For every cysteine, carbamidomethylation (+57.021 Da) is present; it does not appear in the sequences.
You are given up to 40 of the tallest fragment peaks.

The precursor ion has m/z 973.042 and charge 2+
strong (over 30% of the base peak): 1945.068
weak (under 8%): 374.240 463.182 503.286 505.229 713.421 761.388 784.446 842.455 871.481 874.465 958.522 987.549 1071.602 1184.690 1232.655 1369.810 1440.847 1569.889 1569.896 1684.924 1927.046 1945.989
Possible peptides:
1. IFDEAGKLISSAPLEINK (secure, 99%)
Chemical formula: C88H145N21O28 | Share of listed intensity explained: 95% | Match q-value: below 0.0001 | Neutral mass: 1944.069 Da | Stretches of unproven order: I1-D3, G6-K7, P13-L14, N17-K18
Interpreted peaks:
374.240 y3
503.286 y4
713.421 y6
784.446 y7
871.481 y8
958.522 y9
1071.602 y10
1184.690 y11
1369.810 y13
1440.847 y14
1569.889 y15
505.229 b4
761.388 b7
874.465 b8
987.549 b9
1232.655 b12
1684.924 b16
1945.068 precursor
463.182 int. FDEA

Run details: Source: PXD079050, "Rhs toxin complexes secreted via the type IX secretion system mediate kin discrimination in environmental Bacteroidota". The specimen is from Chryseobacterium nematophagum. The sample: material: culture supernatant (secreted proteins); genotype: wild type; time: overnight culture; extract: TCA precipitation. Digestion of the proteins employed trypsin. Mass spectrometer used: timsTOF HT.